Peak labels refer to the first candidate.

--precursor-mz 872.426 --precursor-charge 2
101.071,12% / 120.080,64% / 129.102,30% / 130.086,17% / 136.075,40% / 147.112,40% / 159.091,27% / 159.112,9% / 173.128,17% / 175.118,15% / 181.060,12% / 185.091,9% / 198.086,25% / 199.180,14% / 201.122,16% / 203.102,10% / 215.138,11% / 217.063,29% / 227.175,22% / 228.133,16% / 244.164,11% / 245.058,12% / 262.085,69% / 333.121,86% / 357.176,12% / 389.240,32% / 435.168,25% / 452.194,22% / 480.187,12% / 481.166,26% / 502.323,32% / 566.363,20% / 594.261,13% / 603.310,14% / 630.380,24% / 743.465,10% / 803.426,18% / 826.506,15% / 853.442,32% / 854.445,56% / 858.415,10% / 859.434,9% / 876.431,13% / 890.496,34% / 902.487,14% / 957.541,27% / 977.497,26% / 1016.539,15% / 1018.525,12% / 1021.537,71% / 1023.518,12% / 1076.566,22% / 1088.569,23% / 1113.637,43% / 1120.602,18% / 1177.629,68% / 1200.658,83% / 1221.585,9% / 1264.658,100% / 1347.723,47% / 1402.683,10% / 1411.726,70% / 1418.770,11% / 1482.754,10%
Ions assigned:
147.11	y1 +K
389.24	y3 +LE
502.32	y4 +L
630.38	y5 +Q
743.47	y6 +L
890.50	y7 +M[Oxidation]
1021.54	y8 +M
1120.60	y9 +V
1177.63	y10 +G
1264.66	y11 +S
1411.73	y12 +F
1482.75	y13 +A
262.09	b2 +M[Oxidation]N
333.12	b3 +A
480.19	b4 +F
129.10	y1-H2O
130.09	y1-NH3
957.54	y8-CH4SO
1200.66	y11-CH4SO
1347.72	y12-CH4SO
1418.77	y13-CH4SO
198.09	b2-CH4SO
245.06	b2-NH3
452.19	a4
199.18	int. LL-CO
227.18	int. LL
435.17	int. GVMM[Oxidation]
101.07	immonium Q
120.08	immonium F
Best candidate: M[Oxidation]NAFSGVMM[Oxidation]LQLLEK 0.95
PTMs: oxidation on M1 and oxidation on M9 | Elemental formula: C75H126N18O23S3 | Calculated monoisotopic mass: 1742.8405 Da | Explained intensity: 63% | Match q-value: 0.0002 | Protein's organism: Homo sapiens | Measured neutral mass: 1742.837 Da

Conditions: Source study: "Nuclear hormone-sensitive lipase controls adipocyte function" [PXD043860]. The sample was taken from Homo sapiens. Proteins were subjected to digestion with trypsin. Analysis was carried out on Q Exactive. Processing: isotope clusters collapsed and converted to charge 1; other peaks left as measured.